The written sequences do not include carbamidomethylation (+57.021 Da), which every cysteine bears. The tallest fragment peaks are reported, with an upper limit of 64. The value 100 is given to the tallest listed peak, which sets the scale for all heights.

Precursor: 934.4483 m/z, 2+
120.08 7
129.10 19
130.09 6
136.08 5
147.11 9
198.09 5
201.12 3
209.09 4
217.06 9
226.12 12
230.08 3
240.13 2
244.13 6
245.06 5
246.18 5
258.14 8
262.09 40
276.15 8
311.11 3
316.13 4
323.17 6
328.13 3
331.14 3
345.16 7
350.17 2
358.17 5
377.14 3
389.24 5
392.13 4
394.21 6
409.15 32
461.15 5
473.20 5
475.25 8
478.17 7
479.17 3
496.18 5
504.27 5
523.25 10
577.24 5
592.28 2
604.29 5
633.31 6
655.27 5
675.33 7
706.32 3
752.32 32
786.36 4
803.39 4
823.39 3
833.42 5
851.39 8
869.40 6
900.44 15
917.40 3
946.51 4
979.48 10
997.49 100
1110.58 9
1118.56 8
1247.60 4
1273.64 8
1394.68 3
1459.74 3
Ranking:
  M[Oxidation]NFSVYLPPQAEGGDVK | very high, 99%
Modified residues: oxidation on M1; Error: -0.1 ppm; Share of listed intensity explained: 68%; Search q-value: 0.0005; Precursor neutral mass: 1866.882 Da
Peak assignments:
147.11 y1+
246.18 y2+
475.25 y5+
604.29 y6+
675.33 y7+
803.39 y8+
900.44 y9+
997.49 y10+
1110.58 y11+
1273.64 y12+
1459.74 y14+
262.09 b2+
409.15 b3+
496.18 b4+
129.10 y1-H2O+
130.09 y1-NH3+
786.36 y8-NH3+
979.48 y10-H2O+
198.09 b2-CH4SO+
245.06 b2-NH3+
345.16 b3-CH4SO+
392.13 b3-NH3+
478.17 b4-H2O+
577.24 b5-H2O+
226.12 int(PQ)
230.08 int(GGD)
323.17 int(PPQ)
350.17 int(SVY)
394.21 int(PPQA)
523.25 int(PPQAE)
120.08 imm F
136.08 imm Y

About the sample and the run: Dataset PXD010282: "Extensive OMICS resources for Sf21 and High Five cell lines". Organisms in this study: Spodoptera frugiperda and Trichoplusia ni. The sample: strain: Sf21; material: cells; extract: tryptic peptides, high pH reversed-phase prefractionated; method: MaxQuant Andromeda peak list, HCD FTMS. Protease: trypsin. Charge deconvolution was applied to those fragments whose charge was readable.